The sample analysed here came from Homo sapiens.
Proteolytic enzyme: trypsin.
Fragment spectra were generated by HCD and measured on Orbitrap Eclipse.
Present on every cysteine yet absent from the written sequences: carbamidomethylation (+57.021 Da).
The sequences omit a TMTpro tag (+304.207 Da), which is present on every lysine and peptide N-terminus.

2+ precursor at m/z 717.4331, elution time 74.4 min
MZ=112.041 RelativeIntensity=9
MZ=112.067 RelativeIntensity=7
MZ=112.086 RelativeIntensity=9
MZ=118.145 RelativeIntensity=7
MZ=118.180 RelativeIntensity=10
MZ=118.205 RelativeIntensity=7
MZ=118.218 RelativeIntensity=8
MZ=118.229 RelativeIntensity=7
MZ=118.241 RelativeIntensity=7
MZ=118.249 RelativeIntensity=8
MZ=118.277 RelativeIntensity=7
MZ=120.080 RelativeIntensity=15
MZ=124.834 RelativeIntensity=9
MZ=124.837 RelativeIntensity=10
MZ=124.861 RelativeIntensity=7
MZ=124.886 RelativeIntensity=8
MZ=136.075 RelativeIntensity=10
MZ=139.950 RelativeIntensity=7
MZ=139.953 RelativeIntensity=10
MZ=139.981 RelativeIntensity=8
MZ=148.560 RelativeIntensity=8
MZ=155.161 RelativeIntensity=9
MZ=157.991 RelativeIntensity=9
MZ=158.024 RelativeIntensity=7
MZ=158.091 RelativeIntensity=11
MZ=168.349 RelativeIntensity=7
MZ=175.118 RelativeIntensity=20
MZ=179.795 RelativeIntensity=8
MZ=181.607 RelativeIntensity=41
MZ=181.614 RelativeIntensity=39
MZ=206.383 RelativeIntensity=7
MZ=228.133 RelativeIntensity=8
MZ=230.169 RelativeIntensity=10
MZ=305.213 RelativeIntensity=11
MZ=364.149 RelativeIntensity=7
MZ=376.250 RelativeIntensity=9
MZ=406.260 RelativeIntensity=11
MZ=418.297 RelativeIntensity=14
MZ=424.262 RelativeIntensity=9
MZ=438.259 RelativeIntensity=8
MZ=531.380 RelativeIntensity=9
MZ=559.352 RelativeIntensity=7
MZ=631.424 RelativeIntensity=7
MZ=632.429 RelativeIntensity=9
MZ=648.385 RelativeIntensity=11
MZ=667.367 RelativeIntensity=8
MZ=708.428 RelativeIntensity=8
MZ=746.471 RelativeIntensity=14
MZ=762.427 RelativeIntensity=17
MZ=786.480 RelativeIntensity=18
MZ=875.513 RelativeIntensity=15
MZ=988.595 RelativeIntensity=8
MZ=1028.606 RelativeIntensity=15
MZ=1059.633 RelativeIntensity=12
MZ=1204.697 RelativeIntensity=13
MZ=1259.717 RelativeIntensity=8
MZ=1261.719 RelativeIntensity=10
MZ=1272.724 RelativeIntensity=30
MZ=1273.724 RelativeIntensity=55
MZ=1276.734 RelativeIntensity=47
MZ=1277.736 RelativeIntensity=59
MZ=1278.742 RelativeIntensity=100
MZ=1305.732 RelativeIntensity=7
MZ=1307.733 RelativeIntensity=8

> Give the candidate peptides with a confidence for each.
TLENLLASIR, probability 99%

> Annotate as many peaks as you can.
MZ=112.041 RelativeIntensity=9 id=none
MZ=112.067 RelativeIntensity=7 id=none
MZ=112.086 RelativeIntensity=9 id=imm. R-NH3
MZ=118.145 RelativeIntensity=7 id=none
MZ=118.180 RelativeIntensity=10 id=none
MZ=118.205 RelativeIntensity=7 id=none
MZ=118.218 RelativeIntensity=8 id=none
MZ=118.229 RelativeIntensity=7 id=none
MZ=118.241 RelativeIntensity=7 id=none
MZ=118.249 RelativeIntensity=8 id=none
MZ=118.277 RelativeIntensity=7 id=none
MZ=120.080 RelativeIntensity=15 id=none
MZ=124.834 RelativeIntensity=9 id=none
MZ=124.837 RelativeIntensity=10 id=none
MZ=124.861 RelativeIntensity=7 id=none
MZ=124.886 RelativeIntensity=8 id=none
MZ=136.075 RelativeIntensity=10 id=none
MZ=139.950 RelativeIntensity=7 id=none
MZ=139.953 RelativeIntensity=10 id=none
MZ=139.981 RelativeIntensity=8 id=none
MZ=148.560 RelativeIntensity=8 id=none
MZ=155.161 RelativeIntensity=9 id=none
MZ=157.991 RelativeIntensity=9 id=none
MZ=158.024 RelativeIntensity=7 id=none
MZ=158.091 RelativeIntensity=11 id=y1-NH3+
MZ=168.349 RelativeIntensity=7 id=none
MZ=175.118 RelativeIntensity=20 id=y1+
MZ=179.795 RelativeIntensity=8 id=none
MZ=181.607 RelativeIntensity=41 id=none
MZ=181.614 RelativeIntensity=39 id=none
MZ=206.383 RelativeIntensity=7 id=none
MZ=228.133 RelativeIntensity=8 id=none
MZ=230.169 RelativeIntensity=10 id=none
MZ=305.213 RelativeIntensity=11 id=intact tag
MZ=364.149 RelativeIntensity=7 id=none
MZ=376.250 RelativeIntensity=9 id=none
MZ=406.260 RelativeIntensity=11 id=b1+
MZ=418.297 RelativeIntensity=14 id=none
MZ=424.262 RelativeIntensity=9 id=none
MZ=438.259 RelativeIntensity=8 id=none
MZ=531.380 RelativeIntensity=9 id=none
MZ=559.352 RelativeIntensity=7 id=y5+
MZ=631.424 RelativeIntensity=7 id=none
MZ=632.429 RelativeIntensity=9 id=none
MZ=648.385 RelativeIntensity=11 id=b3+
MZ=667.367 RelativeIntensity=8 id=none
MZ=708.428 RelativeIntensity=8 id=precursor-H2O++
MZ=746.471 RelativeIntensity=14 id=none
MZ=762.427 RelativeIntensity=17 id=b4+
MZ=786.480 RelativeIntensity=18 id=y7+
MZ=875.513 RelativeIntensity=15 id=b5+
MZ=988.595 RelativeIntensity=8 id=b6+
MZ=1028.606 RelativeIntensity=15 id=y9+
MZ=1059.633 RelativeIntensity=12 id=b7+
MZ=1204.697 RelativeIntensity=13 id=none
MZ=1259.717 RelativeIntensity=8 id=none
MZ=1261.719 RelativeIntensity=10 id=none
MZ=1272.724 RelativeIntensity=30 id=none
MZ=1273.724 RelativeIntensity=55 id=none
MZ=1276.734 RelativeIntensity=47 id=none
MZ=1277.736 RelativeIntensity=59 id=none
MZ=1278.742 RelativeIntensity=100 id=none
MZ=1305.732 RelativeIntensity=7 id=none
MZ=1307.733 RelativeIntensity=8 id=none

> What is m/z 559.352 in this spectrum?
The signal at m/z 559.352 is annotated y5+: the last 5 residues (LASIR), charge 1+.

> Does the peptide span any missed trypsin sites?
No.